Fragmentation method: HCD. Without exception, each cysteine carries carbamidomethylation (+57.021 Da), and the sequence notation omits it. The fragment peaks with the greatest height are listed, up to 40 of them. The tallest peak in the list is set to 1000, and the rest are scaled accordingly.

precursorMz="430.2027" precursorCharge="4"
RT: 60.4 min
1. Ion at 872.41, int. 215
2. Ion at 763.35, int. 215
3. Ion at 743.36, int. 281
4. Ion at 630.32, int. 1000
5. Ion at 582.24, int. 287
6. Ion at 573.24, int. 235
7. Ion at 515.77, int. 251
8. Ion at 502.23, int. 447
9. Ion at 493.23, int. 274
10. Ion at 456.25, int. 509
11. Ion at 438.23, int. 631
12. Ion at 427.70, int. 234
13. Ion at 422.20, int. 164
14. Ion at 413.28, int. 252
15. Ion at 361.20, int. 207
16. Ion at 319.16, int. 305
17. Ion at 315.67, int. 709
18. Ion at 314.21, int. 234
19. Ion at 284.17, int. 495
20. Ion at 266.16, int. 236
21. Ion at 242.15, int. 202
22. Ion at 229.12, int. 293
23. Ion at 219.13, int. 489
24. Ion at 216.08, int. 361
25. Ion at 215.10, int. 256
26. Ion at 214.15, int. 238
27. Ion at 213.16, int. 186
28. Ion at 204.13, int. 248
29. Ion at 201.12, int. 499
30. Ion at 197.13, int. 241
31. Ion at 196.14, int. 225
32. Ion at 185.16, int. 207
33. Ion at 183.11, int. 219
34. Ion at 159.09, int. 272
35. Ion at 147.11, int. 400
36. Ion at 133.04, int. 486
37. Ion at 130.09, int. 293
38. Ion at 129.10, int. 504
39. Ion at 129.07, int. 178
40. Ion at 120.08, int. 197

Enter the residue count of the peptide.
14 residues in total.

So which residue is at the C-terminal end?
Lysine, written K.

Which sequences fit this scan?
QIVDVCMESEKDHK
Chance of being right: 0.99

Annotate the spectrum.
y1 147.11 | y2 284.17 | y6 743.36 | y7 872.41 | y8(2+) 502.23 | y9(2+) 582.24 | b2 242.15 | b4 456.25 | y1-H2O 129.10 | y1-NH3 130.09 | y2-H2O 266.16 | y7-H2O(2+) 427.70 | y8-H2O(2+) 493.23 | y9-H2O(2+) 573.24 | b4-H2O 438.23 | a2 214.15 | immonium C(cam) 133.04

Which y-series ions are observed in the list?
y1, y2, y6, y7, y8 and y9.